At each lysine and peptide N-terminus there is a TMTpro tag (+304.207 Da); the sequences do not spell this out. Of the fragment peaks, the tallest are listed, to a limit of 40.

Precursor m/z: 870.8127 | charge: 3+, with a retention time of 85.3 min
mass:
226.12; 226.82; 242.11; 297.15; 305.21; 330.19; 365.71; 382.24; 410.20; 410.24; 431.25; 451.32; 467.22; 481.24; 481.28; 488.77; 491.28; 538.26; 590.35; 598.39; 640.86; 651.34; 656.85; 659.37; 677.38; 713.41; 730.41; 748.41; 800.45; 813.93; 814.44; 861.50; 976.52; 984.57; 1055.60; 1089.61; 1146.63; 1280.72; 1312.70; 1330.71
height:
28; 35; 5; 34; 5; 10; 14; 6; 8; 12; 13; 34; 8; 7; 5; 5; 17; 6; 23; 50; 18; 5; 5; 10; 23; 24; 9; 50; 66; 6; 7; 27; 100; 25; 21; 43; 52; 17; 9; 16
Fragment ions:
mz,ion
451.32,y1 +K
598.39,y2 +F
713.41,y3 +D
800.45,y4 +S
984.57,y6 +LA
1055.60,y7 +A
1280.72,y9 +PQ
640.86,y9++
491.28,b2 +GE
590.35,b3 +V
677.38,b4 +S
748.41,b5 +A
861.50,b6 +L
976.52,b7 +D
1089.61,b8 +L
1146.63,b9 +G
1330.71,b11 +PS
659.37,b4-H2O
730.41,b5-H2O
1312.70,b11-H2O
226.12,internal PQ
242.11,internal GPS
297.15,internal PQA
410.20,internal PSPQ
410.24,internal PQAL
481.24,internal PSPQA
481.28,internal PQALA
305.21,tag ion
Likeliest peptide: GEVSALDLGPSPQALASDFK
Chance of being right: 0.99
Modified residues: only the fixed ones
Chemical formula: C104[13C]14H190N24[15N]4O37
Mass error: -1.3 ppm
Explained intensity: 86%
Taxon: Bdellovibrio bacteriovorus
Order not shown by the fragments: G1-E2, P10-S11, P12-Q13, L15-A16

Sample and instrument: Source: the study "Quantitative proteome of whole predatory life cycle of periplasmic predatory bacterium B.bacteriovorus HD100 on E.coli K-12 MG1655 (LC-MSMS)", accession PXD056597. This one is from Bdellovibrio bacteriovorus HD100. Proteins were digested with trypsin. The spectra were recorded on Orbitrap Fusion Lumos.